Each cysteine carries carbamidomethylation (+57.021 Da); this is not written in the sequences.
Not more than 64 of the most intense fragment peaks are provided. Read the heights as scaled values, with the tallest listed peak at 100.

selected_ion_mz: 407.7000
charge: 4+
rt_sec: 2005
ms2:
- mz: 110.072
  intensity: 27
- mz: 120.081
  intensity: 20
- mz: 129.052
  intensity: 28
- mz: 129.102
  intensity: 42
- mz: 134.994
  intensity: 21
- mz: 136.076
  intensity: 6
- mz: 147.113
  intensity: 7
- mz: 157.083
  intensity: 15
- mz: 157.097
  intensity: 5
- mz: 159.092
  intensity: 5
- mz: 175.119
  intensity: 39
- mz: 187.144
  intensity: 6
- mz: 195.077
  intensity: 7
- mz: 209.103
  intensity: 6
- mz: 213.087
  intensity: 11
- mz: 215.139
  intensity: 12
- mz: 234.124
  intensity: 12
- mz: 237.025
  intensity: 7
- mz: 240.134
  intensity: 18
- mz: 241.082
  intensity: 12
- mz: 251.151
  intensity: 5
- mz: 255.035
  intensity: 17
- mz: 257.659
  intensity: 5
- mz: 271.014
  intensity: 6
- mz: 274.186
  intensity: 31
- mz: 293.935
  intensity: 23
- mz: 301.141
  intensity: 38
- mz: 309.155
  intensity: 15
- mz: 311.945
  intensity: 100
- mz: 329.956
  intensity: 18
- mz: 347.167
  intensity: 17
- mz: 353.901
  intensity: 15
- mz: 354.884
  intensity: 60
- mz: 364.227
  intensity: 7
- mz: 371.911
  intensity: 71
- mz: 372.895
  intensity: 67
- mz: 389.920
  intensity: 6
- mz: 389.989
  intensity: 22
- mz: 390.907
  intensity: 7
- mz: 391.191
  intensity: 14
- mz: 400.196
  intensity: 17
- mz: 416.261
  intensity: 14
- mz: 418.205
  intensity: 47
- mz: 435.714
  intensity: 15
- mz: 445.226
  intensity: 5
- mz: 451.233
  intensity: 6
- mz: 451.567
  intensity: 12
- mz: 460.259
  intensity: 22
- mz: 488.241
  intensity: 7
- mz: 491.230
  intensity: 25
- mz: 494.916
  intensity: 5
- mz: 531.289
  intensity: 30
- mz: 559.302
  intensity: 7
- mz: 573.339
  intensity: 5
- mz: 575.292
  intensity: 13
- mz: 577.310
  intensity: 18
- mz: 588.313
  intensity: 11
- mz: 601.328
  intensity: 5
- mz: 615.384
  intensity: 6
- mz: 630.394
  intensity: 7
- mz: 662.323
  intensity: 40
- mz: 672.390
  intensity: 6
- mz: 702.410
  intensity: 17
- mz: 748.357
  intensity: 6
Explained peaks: y5 (662.323) | y1 (175.119) | y2 (274.186) | immonium H (110.072) | y8-H2O²⁺ (491.230) | y3 (460.259) | y6²⁺ (400.196) | y7²⁺ (435.714) | y6-H2O²⁺ (391.191) | y4 (575.292) | b2-H2O (241.082) | int(LEAH) (451.233) | immonium W (159.092)
Top hit: EEQKLEAHSDWVR picked at isotope +1 (confidence 65%) or EEQ[Deamidated]KLEAHSDWVR (confidence 20%)
Species: Homo sapiens | Precursor neutral mass: 1626.771 Da (M+1 peak)

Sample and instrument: The sample is from Homo sapiens. Proteolysis was carried out with trypsin. Method used for fragmentation: HCD.